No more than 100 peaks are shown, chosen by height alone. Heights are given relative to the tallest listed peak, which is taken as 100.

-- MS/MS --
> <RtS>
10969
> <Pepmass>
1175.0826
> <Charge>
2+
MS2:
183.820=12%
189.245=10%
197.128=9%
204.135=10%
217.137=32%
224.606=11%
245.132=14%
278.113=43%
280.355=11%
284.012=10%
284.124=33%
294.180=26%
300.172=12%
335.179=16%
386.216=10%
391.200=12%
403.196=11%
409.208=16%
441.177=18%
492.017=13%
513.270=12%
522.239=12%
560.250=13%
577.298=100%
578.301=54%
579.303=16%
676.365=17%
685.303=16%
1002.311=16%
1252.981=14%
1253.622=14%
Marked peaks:
| m/z | ion |
|---|---|
| 294.180 | y2 |
| 409.208 | y3 |
| 577.298 | y5 |
| 676.365 | y6 |
| 245.132 | b2 |
| 522.239 | b4 |
| 685.303 | b5 |
| 391.200 | y3-H2O |
| 217.137 | a2 |
| 197.128 | internal VP |
| 278.113 | internal YN |
| 284.124 | internal PAD |
| 300.172 | internal IW |
| 441.177 | internal YNY |
| 578.301 | y5 M+1 |
| 579.303 | y5 M+2 |
Top candidate: MLYNYIWIGGLAYDVPADFK [90%]
Calculated mass: 2348.1551 Da; Matched intensity: 70%; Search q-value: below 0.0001; Protein: NADH-quinone oxidoreductase subunit D (nuoD, Q8KEC0); Protein's organism: Chlorobaculum tepidum

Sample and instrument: Derived from Chlorobaculum tepidum TLS. Digest: trypsin. The experiment used HCD for fragmentation.